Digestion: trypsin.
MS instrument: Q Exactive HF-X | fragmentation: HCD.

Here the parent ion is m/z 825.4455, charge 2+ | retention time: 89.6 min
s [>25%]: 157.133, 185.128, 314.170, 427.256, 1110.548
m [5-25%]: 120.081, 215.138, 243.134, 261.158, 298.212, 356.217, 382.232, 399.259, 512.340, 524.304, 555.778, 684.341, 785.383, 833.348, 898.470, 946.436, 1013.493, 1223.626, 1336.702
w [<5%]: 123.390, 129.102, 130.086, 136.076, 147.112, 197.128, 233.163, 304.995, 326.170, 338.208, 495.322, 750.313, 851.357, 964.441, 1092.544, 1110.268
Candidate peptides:
* ALEILPDLTC[Carbamidomethyl]YTIK - confident
Mods: carbamidomethylation on C10
Elemental formula: C75H124N16O23S
Theoretical neutral mass: 1648.8746 Da
Explained intensity: 85%
Bond coverage: 10 of 13
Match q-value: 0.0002
Precursor neutral mass: 1648.876 Da
Peak assignments: 129.102 y1-H2O, 130.086 y1-NH3, 136.076 immonium Y, 147.112 y1, 157.133 a2, 185.128 b2, 197.128 internal-LT-H2O, 215.138 internal-LT, 243.134 internal-LE, 314.170 b3, 326.170 internal-LPD, 338.208 internal-LEI-H2O, 356.217 internal-LEI, 399.259 a4, 427.256 b4, 524.304 y4, 555.778 y9++, 684.341 y5, 750.313 internal-PDLTC[Carbamidomethyl]Y, 785.383 y6, 898.470 y7, 1013.493 y8, 1092.544 y9-H2O, 1110.548 y9, 1223.626 y10, 1336.702 y11